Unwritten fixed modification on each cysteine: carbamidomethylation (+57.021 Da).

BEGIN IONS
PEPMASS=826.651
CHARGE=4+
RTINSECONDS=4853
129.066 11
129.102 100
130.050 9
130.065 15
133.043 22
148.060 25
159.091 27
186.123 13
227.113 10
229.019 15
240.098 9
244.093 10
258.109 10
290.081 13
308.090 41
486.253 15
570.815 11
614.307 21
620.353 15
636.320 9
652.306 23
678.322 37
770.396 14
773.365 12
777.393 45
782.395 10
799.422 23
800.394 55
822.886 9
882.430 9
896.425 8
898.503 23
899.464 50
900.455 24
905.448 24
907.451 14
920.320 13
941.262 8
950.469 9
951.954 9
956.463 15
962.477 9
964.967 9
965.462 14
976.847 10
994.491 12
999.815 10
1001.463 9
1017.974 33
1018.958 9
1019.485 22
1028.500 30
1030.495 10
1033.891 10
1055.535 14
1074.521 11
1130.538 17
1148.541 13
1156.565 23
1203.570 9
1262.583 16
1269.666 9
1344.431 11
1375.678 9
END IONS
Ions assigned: 800.394 = b6 | 899.464 = b7 | 777.393 = y6 | 308.090 = y2 | 678.322 = y5 | 1017.974 = y16^2 | 1028.500 = b8 | 159.091 = immonium W | 148.060 = y1 | 905.448 = y7 | 1156.565 = b9 | 133.043 = immonium C(cam) | 1019.485 = y8 | 614.307 = b5 | 1130.538 = y9-H2O | 1262.583 = y10 | 956.463 = b15-NH3^2 | 486.253 = b4 | 965.462 = b15^2 M+1 | 1148.541 = y9 | 290.081 = y2-H2O | 1074.521 = y17^2 | 782.395 = b6-H2O | 258.109 = internal-EQ | 244.093 = internal-DQ | 1375.678 = y11 | 130.050 = y1-H2O | 882.430 = b7-NH3 | 1269.666 = b10 | 951.954 = y15-H2O^2 | 964.967 = b15^2 | 240.098 = internal-EQ-H2O | 896.425 = y14^2
Sequence: KELDQWVEQLNECKQLNENQVRTLCE, firm
PTMs: only the fixed ones | Formula: C138H223N41O49S2 | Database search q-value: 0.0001 | Organism: Homo sapiens | Precursor neutral mass: 3302.575 Da

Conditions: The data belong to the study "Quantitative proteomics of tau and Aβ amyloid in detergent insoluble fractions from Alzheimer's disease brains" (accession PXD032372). Sample source (organism): Homo sapiens. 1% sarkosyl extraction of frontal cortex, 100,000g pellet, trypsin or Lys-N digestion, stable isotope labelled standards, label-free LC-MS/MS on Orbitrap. Experimental condition: material: frontal cortex; clinical group: Alzheimer's disease. Peptides were generated by digestion with Lys-N. Measured on Orbitrap Eclipse (HCD).